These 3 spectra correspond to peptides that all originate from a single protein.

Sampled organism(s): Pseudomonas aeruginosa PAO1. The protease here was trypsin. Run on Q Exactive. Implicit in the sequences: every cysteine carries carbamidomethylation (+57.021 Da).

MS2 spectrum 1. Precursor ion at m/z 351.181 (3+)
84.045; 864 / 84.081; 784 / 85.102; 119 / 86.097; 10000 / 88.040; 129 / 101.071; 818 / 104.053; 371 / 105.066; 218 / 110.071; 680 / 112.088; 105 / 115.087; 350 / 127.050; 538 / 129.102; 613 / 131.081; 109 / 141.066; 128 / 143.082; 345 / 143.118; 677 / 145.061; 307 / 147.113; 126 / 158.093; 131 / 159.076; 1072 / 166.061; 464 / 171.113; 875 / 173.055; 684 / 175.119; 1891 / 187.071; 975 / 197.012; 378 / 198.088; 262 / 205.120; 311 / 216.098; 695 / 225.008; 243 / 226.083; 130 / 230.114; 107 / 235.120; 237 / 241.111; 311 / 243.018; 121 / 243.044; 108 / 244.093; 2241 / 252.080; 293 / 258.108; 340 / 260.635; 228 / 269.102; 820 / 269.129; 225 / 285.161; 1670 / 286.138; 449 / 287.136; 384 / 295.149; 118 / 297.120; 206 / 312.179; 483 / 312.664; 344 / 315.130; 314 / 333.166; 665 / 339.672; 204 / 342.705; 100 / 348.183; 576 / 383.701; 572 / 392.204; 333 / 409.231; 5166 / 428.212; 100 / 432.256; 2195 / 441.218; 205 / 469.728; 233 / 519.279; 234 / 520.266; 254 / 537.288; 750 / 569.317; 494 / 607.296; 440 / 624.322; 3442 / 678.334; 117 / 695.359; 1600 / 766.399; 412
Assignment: LGDAASQPHR
Match confidence: 0.99
Fragment matches: imm. Q-NH3 84.045, imm. L/I 86.097, imm. D 88.040, imm. Q 101.071, imm. H 110.071, imm. R-NH3 112.088, internal AA-CO 115.087, internal AS-CO 131.081, internal AS-H2O 141.066, internal AA 143.082, a2 143.118, internal GD-CO 145.061, y1-NH3 158.093, internal AS 159.076, b2 171.113, internal GD 173.055, y1 175.119, internal DA 187.071, internal SQ-H2O 198.088, y3²⁺ 205.120, internal SQ 216.098, internal AAS 230.114, internal PH 235.120, internal GDA 244.093, internal DAA 258.108, y4-NH3²⁺ 260.635, b3 286.138, internal ASQ 287.136, y2-NH3 295.149, y2 312.179, y5²⁺ 312.664, internal GDAA 315.130, y6-NH3²⁺ 339.672, y6²⁺ 348.183, y7²⁺ 383.701, y3-NH3 392.204, y3 409.231, b5 428.212, y8²⁺ 441.218, y9²⁺ 469.728, y4-H2O 519.279, y4-NH3 520.266, y4 537.288, y5-NH3 607.296, y5 624.322, y6-NH3 678.334, y6 695.359, y7 766.399

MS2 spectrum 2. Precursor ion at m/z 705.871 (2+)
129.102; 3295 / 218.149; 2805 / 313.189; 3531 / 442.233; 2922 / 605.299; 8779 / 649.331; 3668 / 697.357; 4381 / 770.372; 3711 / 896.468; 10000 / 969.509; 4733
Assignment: LAQEAKQEASHAK
Match confidence: 0.99
Fragment matches: y1-H2O 129.102, y2 218.149, b3 313.189, b4 442.233, y11-NH3²⁺ 605.299, y12²⁺ 649.331, parent-NH3²⁺ 697.357, y7 770.372, b9 969.509

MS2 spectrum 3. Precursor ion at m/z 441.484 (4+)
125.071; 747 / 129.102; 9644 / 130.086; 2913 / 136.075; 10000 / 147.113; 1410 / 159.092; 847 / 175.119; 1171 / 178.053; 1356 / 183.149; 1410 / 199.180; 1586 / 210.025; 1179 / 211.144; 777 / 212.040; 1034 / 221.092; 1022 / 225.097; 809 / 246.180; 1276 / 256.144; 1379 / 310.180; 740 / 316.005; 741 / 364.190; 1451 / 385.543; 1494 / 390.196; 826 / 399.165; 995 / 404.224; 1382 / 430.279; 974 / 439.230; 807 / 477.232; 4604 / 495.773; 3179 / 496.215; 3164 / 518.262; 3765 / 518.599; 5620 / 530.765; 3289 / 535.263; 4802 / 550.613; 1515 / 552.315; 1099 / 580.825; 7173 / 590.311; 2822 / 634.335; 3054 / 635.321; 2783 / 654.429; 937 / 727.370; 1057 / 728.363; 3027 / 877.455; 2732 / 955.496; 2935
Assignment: LPPWDAKVEHLSGGEK
Match confidence: 0.99
Fragment matches: y1-H2O 129.102, y1-NH3 130.086, y1 147.113, imm. W 159.092, a2 183.149, b2 211.144, y7²⁺ 364.190, y11³⁺ 385.543, y4 390.196, internal PWD 399.165, y5 477.232, internal PPWD 496.215, y14³⁺ 518.262, y14³⁺ 13C 518.599, y15³⁺ 550.613, y6 590.311, y12²⁺ 635.321, y7 727.370, y13²⁺ 728.363
Looks chimeric with: YGLIDKVMTQR, charge 3, m/z 441.91; its peaks: y1 175.119, b2 221.092, y3 404.224, y4 535.263, y5 634.335, y7 877.455

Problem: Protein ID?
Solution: Energy-dependent translational throttle protein EttA (ettA, Q9HVJ1).

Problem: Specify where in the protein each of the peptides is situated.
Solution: LPPWDAKVEHLSGGEK (153-168), LAQEAKQEASHAK (255-267), LGDAASQPHR (538-547).

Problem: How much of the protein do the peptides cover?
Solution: Together they cover 39 out of 554 residues (7%).